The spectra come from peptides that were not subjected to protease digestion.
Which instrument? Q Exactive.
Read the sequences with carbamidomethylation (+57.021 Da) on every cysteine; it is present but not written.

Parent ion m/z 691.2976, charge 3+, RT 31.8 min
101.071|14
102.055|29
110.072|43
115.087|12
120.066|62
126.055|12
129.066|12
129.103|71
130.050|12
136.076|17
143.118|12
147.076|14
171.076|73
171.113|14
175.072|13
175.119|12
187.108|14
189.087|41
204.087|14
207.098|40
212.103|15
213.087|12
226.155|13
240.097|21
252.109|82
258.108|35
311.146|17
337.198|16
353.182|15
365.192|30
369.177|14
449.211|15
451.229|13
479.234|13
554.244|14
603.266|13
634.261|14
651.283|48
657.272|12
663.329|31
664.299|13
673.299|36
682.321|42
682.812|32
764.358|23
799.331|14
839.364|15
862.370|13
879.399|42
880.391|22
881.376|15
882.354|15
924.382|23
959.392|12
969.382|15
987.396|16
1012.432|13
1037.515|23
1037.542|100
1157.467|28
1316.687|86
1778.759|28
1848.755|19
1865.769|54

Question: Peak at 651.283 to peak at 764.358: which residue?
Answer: A difference of 113.075 is observed; it matches leucine or isoleucine (L/I), residue mass 113.084.

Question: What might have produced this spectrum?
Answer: {"GGHLNGDLDPDDREEGTSST": 0.99}

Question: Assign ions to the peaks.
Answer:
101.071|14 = unknown
102.055|29 = y1-H2O
110.072|43 = immonium H
115.087|12 = unknown
120.066|62 = y1
126.055|12 = unknown
129.066|12 = unknown
129.103|71 = unknown
130.050|12 = unknown
136.076|17 = unknown
143.118|12 = unknown
147.076|14 = int SS-CO
171.076|73 = unknown
171.113|14 = unknown
175.072|13 = int SS
175.119|12 = unknown
187.108|14 = unknown
189.087|41 = y2-H2O
204.087|14 = unknown
207.098|40 = y2
212.103|15 = unknown
213.087|12 = int DP
226.155|13 = unknown
240.097|21 = unknown
252.109|82 = b3
258.108|35 = unknown
311.146|17 = unknown
337.198|16 = a4
353.182|15 = unknown
365.192|30 = b4
369.177|14 = unknown
449.211|15 = unknown
451.229|13 = unknown
479.234|13 = b5
554.244|14 = unknown
603.266|13 = unknown
634.261|14 = b7-NH3
651.283|48 = b7
657.272|12 = unknown
663.329|31 = unknown
664.299|13 = unknown
673.299|36 = b13-NH3++
682.321|42 = unknown
682.812|32 = unknown
764.358|23 = b8
799.331|14 = unknown
839.364|15 = b16++
862.370|13 = b9-NH3
879.399|42 = b9
880.391|22 = unknown
881.376|15 = b17-NH3++
882.354|15 = unknown
924.382|23 = b18-H2O++
959.392|12 = unknown
969.382|15 = unknown
987.396|16 = unknown
1012.432|13 = unknown
1037.515|23 = unknown
1037.542|100 = unknown
1157.467|28 = unknown
1316.687|86 = unknown
1778.759|28 = b17
1848.755|19 = b18-NH3
1865.769|54 = b18

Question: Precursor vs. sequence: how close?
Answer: The calculated m/z is 691.2982, so the error is -0.8 ppm.

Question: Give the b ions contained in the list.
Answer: b3, b4, b5, b7, b8, b9, b16, b17 and b18.